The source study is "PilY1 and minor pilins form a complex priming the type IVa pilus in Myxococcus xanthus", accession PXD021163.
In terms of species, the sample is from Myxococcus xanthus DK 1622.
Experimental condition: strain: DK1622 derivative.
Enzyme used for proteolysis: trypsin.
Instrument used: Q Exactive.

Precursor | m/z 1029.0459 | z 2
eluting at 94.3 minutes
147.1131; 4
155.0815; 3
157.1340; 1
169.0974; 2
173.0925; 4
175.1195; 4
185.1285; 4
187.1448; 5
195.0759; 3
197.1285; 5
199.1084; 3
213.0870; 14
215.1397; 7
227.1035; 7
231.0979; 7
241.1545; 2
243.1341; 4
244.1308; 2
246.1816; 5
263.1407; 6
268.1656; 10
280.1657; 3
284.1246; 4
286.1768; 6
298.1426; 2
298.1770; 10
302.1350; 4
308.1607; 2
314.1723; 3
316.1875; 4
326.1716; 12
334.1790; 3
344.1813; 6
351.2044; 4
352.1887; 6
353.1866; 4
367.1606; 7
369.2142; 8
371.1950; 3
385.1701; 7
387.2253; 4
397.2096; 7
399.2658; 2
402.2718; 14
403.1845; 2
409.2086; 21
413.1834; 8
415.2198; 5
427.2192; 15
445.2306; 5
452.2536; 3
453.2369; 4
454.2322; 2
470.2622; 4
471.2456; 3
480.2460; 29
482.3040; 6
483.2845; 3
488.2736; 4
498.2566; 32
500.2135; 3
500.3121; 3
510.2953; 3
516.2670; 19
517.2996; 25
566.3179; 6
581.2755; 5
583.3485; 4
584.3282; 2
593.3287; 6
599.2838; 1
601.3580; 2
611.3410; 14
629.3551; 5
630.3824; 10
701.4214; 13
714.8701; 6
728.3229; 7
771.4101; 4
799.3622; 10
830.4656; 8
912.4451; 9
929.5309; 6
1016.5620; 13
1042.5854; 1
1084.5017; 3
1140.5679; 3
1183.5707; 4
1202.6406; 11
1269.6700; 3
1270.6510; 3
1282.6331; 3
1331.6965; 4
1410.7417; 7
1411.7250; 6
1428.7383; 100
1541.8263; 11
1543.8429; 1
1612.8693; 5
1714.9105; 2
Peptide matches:
#1 ETLTALPEWSVEALDGVVK (confidence 0.99)
Chemical formula: C93H149N21O31 | Calculated monoisotopic mass: 2056.0728 Da | Precursor error: +2.1 ppm | Matched intensity: 66% | Bonds covered: 16 of 18 | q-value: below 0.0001 | Source protein: Glutamate--tRNA ligase (gltX, Q1D8Y1) | Protein's organism: Myxococcus xanthus | Stretches of unproven order: E1-T2, G16-V17
Assigned peaks:
* 147.1131 = y1
* 246.1816 = y2
* 402.2718 = y4
* 517.2996 = y5
* 630.3824 = y6
* 701.4214 = y7
* 830.4656 = y8
* 929.5309 = y9
* 1016.5620 = y10
* 1202.6406 = y11
* 1331.6965 = y12
* 1428.7383 = y13
* 714.8701 = y13^2+
* 1541.8263 = y14
* 771.4101 = y14^2+
* 1612.8693 = y15
* 231.0979 = b2
* 344.1813 = b3
* 445.2306 = b4
* 516.2670 = b5
* 629.3551 = b6
* 1410.7417 = y13-H2O
* 1411.7250 = y13-NH3
* 213.0870 = b2-H2O
* 326.1716 = b3-H2O
* 427.2192 = b4-H2O
* 498.2566 = b5-H2O
* 611.3410 = b6-H2O
* 316.1875 = a3
* 488.2736 = a5
* 601.3580 = a6
* 155.0815 = int. TA-H2O
* 157.1340 = int. AL-CO
* 173.0925 = int. TA
* 185.1285 = int. AL
* 187.1448 = int. TL-CO
* 197.1285 = int. TL-H2O
* 199.1084 = int. PE-CO
* 215.1397 = int. TL
* 227.1035 = int. PE
* 268.1656 = int. LTA-H2O
* 286.1768 = int. LTA
* 314.1723 = int. EAL
* 371.1950 = int. DGVV
* 387.2253 = int. TLTA
* 413.1834 = int. PEW
* 500.2135 = int. PEWS
* 599.2838 = int. PEWSV
* 728.3229 = int. PEWSVE